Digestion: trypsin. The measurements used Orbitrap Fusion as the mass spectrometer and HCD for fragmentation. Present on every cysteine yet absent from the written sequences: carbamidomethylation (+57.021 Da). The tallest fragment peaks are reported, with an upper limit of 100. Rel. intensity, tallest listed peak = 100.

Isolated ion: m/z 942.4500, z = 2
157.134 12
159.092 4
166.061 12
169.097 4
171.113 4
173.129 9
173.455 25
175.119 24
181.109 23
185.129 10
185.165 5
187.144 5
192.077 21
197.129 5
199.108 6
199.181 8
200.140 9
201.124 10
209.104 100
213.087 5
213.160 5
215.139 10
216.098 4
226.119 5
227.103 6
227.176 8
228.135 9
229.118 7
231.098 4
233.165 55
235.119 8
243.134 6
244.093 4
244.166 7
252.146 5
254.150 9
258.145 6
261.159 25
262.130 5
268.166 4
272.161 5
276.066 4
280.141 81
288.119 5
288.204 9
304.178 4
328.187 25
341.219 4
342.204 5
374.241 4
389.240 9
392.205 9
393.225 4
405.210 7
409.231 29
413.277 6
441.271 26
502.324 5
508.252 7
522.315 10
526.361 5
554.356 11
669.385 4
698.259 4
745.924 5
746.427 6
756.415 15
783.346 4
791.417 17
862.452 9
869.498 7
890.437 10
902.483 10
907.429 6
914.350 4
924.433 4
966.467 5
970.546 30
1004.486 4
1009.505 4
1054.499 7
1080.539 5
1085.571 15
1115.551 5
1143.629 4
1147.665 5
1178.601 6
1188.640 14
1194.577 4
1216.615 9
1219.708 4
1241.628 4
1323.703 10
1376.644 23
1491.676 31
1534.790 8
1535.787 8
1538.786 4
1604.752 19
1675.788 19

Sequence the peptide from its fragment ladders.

The precursor at m/z 942.4500, charge 2+, has a neutral mass of 1882.885 Da.

Starting from water plus a proton (19.018), the y series reads from the C-terminus:
y1 175.119: +156.101 = R
y3 409.231: +234.112 = perhaps A + Y, or F + S, or H + P (order unknown)
y4 522.315: +113.084 = L/I
y5 669.385: +147.070 = F
y6 756.415: +87.030 = S
y7 869.498: +113.083 = L/I
y8 970.546: +101.048 = T
y9 1085.571: +115.025 = D
y10 1216.615: +131.044 = M
y11 1376.644: +160.029 = C(+57.02)
y12 1491.676: +115.032 = D
y13 1604.752: +113.076 = L/I
y14 1675.788: +71.036 = A
Taking the last y ion from MH+ leaves 208.10 = perhaps A + H (order unknown)

The b ladder begins at 1.007 (a proton) and is read from the N-terminus:
b2 209.104: +208.097 = perhaps A + H (order unknown)
b3 280.141: +71.037 = A
b4 393.225: +113.084 = L/I
b5 508.252: +115.027 = D
b 914.350: +406.098 = a gap, left open

These steps get as far as (208.097 Da)ALDCMDTLSFL(234.112 Da)R, leaving the gaps open. Each L may be isoleucine.

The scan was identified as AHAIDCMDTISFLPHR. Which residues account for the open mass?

The gap of 208.097 is AH, calculated 208.096.
The gap of 234.112 is PH, calculated 234.112.
Peptide mass: 1882.882 Da (calculated).

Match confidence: confident
Explained peaks: b2 (209.104), b3 (280.141), internal FL-CO (233.165), y12 (1491.676), y8 (970.546), y3 (409.231), internal FL (261.159), y1 (175.119), a2 (181.109), y11 (1376.644), y13 (1604.752), y14 (1675.788), y9 (1085.571), y6 (756.415), internal AI-CO (157.134), internal IS (201.124), internal TI (215.139), internal AI (185.129), y4 (522.315), y3-NH3 (392.205), y10 (1216.615), internal IS-CO (173.129), internal PH (235.119), b5 (508.252), internal ID (229.118), y7 (869.498), internal TI-H2O (197.129), internal TI-CO (187.144), b3-H2O (262.130), a3 (252.146), b4 (393.225), b8 (914.350), internal DC (276.066), y5 (669.385)